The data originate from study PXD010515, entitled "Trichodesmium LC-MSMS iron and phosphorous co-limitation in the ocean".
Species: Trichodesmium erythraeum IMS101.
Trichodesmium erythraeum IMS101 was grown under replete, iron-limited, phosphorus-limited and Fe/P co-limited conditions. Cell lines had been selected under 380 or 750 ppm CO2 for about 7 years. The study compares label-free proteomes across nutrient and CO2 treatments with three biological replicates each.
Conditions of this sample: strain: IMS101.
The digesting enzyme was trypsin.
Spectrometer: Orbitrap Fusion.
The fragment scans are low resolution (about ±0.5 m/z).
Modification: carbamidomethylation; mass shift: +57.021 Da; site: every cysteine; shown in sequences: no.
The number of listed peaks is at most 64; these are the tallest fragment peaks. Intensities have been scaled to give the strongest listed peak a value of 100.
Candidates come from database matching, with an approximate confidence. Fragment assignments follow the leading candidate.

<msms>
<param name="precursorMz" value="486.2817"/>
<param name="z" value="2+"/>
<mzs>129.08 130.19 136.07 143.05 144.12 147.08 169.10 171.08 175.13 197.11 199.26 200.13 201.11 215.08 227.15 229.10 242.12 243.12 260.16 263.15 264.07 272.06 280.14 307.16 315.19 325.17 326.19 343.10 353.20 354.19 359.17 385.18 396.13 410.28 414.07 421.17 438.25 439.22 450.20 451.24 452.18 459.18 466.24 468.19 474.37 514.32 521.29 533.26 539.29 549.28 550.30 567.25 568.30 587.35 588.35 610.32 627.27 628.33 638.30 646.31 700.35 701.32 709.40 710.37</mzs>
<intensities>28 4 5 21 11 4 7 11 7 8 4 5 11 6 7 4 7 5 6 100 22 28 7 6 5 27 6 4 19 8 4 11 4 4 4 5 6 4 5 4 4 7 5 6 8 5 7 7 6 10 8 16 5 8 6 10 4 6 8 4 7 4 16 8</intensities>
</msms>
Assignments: b2 (143.05); y2 (263.15); b3 (272.06); b4 (385.18); y4 (459.18); y5 (587.35); b6 (610.32); y6 (700.35); b7 (709.40); b7 isotope (710.37)
Peptide candidates:
* AAELKPVPF: 0.99
Modified residues: none
Error: +0.1 ppm
Explained intensity: 35%
Organism: Trichodesmium erythraeum
Observed mass: 970.549 Da
Peptide ends: one end was not made by the enzyme
Order taken from the database: P8-F9